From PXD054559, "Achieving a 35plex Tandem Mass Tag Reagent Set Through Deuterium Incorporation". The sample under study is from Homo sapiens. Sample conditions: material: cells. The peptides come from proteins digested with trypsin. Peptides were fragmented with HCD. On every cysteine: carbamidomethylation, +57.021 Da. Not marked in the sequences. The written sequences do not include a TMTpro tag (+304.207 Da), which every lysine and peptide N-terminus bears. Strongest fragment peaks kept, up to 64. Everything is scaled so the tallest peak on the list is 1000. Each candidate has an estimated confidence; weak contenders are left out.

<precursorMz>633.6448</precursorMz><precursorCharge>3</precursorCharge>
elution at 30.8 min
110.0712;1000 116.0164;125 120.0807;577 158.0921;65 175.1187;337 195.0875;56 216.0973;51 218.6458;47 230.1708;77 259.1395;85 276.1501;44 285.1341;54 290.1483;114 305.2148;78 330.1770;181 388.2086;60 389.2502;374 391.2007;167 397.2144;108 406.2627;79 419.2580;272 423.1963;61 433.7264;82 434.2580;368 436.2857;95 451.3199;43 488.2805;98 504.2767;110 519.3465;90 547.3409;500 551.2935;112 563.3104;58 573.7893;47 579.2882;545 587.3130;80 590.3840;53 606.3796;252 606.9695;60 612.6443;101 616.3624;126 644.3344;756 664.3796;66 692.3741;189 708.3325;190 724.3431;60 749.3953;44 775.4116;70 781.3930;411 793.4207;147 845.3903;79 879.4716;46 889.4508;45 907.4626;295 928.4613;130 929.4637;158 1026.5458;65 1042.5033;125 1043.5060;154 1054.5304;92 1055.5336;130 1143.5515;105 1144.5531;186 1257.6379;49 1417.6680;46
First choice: NCLTNFHGM[+15.9949]DLTR (confidence 0.99)
Modifications: oxidation on M9 | Molecular formula: C73[13C]7H128N22[15N]2O25S2 | Theoretical neutral mass: 1897.9099 Da | Source protein: Small ribosomal subunit protein eS1 (RPS3A, P61247) | Residues: 95-107
Peak labels: 175.1187 (y1); 389.2502 (y3); 504.2767 (y4); 708.3325 (y6); 845.3903 (y7); 423.1963 (y7(2+)); 419.2580 (b1); 579.2882 (b2); 692.3741 (b3); 793.4207 (b4); 907.4626 (b5); 1054.5304 (b6); 158.0921 (y1-17); 259.1395 (y2-17); 587.3130 (y5-64); 644.3344 (y6-64); 781.3930 (y7-64); 391.2007 (y7-64(2+)); 928.4613 (y8-64); 1042.5033 (y9-64); 1143.5515 (y10-64); 775.4116 (b4-18); 889.4508 (b5-18); 551.2935 (a2); 664.3796 (a3); 879.4716 (a5); 195.0875 (HG internal); 216.0973 (TN internal); 285.1341 (FH internal); 110.0712 (imm(H)); 120.0807 (imm(F)); 305.2148 (whole tag); 1043.5060 (y9-64 M+1)